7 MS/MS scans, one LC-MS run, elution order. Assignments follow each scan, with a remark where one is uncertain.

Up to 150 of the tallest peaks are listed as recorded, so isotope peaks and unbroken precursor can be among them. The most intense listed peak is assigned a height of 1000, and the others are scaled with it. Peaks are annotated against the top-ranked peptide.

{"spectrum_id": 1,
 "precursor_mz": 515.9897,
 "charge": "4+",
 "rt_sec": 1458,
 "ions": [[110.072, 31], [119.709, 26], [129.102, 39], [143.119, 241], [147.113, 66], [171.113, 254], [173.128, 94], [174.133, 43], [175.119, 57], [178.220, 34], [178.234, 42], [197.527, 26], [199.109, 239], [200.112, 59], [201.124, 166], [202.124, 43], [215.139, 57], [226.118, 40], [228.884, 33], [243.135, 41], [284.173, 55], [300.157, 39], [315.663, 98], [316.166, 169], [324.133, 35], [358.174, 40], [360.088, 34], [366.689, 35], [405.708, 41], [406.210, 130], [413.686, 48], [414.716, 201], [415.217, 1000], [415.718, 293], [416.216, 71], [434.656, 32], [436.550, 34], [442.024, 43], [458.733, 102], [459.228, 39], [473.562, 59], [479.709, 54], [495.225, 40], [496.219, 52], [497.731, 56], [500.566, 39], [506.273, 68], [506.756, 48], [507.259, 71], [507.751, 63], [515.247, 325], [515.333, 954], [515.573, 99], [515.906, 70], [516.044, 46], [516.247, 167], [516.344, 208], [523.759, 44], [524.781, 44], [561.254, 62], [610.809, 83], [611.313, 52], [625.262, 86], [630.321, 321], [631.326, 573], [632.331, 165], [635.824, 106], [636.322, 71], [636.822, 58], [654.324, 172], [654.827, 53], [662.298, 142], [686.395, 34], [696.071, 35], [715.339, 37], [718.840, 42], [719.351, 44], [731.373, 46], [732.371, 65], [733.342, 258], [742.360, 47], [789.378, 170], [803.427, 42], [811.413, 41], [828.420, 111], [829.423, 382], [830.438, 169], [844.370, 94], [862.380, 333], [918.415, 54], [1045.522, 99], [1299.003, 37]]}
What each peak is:
110.072,H immonium
129.102,y(1)-H2O
147.113,y(1)
324.133,b(3)
436.550,y(12) 3+
496.219,b(5)
524.781,y(9) 2+
610.809,y(11) 2+
611.313,y(11) 2+ isotope
625.262,b(6)
654.324,y(12) 2+
654.827,y(12) 2+ isotope
718.840,y(13) 2+
Possible identities:
1) DAHATEESGDSRAHSSYLK (highly likely)
Mass error: +4.9 ppm
Probable co-eluting peptide: GLEATDDSPK, 2+, precursor 516.75. Ions: b(2) 171.113, b(3) 300.157, y(5) 561.254, y(6) 662.298, y(7) 733.342, y(8) 862.380

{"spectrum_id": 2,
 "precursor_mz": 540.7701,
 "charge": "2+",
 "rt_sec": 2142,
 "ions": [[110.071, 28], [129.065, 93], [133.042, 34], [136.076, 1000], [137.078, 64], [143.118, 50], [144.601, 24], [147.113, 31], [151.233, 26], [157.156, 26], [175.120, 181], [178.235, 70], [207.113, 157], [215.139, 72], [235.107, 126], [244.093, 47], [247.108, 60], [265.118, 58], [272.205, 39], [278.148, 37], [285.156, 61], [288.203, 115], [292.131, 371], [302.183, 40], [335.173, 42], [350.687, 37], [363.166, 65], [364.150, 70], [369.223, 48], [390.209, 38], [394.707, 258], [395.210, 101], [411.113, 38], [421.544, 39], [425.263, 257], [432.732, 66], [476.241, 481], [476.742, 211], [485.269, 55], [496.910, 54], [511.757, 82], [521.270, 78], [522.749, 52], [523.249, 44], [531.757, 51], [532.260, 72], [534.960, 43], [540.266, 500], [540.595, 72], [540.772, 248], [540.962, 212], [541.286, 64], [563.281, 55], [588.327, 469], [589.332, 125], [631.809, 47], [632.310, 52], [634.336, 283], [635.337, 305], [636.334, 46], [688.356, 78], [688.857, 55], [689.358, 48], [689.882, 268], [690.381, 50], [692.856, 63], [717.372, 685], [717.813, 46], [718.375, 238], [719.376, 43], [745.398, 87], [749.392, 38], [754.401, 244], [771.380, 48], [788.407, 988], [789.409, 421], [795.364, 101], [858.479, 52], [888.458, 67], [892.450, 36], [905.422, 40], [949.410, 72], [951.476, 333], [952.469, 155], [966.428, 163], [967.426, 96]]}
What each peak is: no ion series assigned
Possible identities: no peptide assigned
Some peaks fit a peptide that may have been co-isolated: GAYAEYHLR, 2+, precursor 540.27. Ions: b(2) 129.065, y(1) 175.120, y(2) 288.203, b(3) 292.131, b(4) 363.166, y(3) 425.263, y(4) 588.327, y(5) 717.372, y(6) 788.407

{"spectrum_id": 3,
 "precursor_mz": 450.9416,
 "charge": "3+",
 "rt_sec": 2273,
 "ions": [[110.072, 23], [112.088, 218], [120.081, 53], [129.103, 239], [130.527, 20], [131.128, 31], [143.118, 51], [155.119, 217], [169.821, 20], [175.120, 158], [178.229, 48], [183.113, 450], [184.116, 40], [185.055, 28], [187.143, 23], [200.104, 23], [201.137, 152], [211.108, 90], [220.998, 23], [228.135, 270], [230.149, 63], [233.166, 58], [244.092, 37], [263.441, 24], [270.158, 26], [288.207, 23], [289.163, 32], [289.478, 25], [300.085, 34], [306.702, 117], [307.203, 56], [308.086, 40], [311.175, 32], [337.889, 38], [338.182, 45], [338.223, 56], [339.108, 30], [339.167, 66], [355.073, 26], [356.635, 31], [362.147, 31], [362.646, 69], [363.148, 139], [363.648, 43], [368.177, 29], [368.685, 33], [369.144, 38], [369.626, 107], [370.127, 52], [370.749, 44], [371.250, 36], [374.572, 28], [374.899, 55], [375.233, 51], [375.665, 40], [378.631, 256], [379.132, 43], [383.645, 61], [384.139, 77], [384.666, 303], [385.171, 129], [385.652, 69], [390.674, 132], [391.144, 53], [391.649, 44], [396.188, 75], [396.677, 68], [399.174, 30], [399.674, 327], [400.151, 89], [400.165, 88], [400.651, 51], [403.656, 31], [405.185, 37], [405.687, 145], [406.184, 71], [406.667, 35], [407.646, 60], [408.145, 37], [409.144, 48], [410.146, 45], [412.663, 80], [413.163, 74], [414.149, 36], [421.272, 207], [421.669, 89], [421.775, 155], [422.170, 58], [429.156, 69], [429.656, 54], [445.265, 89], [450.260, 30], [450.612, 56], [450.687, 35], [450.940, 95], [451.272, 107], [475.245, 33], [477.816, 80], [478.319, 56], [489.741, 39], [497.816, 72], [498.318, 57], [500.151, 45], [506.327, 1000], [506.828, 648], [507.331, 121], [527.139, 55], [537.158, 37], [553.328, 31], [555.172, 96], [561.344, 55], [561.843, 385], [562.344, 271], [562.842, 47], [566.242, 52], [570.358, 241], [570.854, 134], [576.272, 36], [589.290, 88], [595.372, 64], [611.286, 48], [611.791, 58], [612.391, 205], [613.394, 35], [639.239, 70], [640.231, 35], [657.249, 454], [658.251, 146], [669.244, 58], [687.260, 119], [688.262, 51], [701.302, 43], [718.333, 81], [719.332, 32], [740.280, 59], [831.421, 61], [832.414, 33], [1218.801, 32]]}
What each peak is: no ion series assigned
Possible identities: no reliable match

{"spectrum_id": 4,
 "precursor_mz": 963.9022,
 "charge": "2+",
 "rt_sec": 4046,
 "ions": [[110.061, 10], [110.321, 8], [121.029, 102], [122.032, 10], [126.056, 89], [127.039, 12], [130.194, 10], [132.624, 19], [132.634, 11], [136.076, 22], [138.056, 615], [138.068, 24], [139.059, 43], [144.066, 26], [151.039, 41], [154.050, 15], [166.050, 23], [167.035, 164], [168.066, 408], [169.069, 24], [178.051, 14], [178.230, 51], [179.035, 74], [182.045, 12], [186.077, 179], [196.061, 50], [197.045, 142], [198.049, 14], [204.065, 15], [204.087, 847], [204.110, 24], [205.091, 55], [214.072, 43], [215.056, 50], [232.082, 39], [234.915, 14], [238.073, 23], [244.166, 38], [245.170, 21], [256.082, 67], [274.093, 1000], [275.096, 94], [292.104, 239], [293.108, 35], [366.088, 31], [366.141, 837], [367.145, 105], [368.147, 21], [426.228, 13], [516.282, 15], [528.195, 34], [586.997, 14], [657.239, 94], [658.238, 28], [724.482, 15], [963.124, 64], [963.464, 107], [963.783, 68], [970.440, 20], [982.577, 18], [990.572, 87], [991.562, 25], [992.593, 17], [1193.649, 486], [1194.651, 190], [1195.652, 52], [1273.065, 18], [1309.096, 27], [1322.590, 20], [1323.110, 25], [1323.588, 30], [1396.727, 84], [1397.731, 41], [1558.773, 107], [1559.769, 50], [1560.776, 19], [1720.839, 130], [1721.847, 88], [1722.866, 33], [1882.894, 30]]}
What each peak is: no ion series assigned
Possible identities: unassigned

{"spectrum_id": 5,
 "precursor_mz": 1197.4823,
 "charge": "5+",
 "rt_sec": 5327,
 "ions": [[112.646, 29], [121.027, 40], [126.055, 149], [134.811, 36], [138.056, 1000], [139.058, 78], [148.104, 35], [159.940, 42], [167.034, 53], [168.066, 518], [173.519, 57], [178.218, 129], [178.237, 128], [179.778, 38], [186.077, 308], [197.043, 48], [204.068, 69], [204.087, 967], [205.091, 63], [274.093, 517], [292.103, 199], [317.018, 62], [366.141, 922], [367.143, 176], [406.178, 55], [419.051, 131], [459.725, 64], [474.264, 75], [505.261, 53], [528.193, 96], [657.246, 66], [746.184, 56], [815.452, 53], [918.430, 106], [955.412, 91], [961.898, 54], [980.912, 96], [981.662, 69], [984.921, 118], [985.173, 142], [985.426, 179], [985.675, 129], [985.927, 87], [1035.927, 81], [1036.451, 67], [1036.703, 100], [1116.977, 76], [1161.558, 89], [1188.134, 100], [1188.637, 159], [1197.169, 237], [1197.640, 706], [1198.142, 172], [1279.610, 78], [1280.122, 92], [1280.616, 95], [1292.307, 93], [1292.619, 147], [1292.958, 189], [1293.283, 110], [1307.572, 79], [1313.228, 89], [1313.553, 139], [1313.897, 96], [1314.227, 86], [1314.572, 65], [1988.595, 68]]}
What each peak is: no ion series assigned
Possible identities: unassigned

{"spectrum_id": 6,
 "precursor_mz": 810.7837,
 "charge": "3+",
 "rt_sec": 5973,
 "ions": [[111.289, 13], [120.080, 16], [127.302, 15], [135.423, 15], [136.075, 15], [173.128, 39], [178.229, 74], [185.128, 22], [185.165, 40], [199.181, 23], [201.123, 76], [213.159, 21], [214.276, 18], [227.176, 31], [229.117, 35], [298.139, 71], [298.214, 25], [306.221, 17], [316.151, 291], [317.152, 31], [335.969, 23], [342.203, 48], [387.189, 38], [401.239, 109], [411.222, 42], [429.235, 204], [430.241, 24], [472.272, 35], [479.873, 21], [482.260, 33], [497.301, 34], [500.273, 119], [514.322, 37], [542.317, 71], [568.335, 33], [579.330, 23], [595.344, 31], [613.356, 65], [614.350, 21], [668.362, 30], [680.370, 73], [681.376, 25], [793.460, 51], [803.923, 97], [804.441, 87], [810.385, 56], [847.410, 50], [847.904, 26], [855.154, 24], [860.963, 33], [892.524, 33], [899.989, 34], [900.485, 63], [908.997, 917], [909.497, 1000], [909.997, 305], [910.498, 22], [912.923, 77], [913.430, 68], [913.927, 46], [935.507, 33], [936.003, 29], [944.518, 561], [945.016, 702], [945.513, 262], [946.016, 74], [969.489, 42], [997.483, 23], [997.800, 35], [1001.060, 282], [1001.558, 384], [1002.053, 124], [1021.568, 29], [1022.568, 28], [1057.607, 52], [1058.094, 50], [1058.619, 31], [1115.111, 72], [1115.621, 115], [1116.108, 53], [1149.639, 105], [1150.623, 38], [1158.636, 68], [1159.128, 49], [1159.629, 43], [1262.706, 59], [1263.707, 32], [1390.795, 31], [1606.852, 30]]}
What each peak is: no ion series assigned
Possible identities: none found

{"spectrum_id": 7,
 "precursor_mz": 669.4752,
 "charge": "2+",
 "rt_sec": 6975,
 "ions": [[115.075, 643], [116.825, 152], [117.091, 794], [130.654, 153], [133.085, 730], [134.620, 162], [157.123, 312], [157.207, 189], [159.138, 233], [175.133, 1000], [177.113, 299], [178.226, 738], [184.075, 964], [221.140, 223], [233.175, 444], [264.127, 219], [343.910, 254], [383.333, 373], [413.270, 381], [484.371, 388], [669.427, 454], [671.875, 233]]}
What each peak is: no ion series assigned
Possible identities: no peptide assigned

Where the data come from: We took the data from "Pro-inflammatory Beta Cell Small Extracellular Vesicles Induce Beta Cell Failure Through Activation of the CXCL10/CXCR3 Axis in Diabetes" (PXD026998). Source organism: Mus musculus. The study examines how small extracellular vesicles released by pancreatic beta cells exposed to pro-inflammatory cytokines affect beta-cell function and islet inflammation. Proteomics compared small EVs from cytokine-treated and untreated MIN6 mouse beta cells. Experimental condition: strain: MIN6; material: small extracellular vesicles from beta cells; treatment: pro-inflammatory cytokines. The peptides result from digestion with trypsin. Setup: Orbitrap Fusion Lumos, HCD.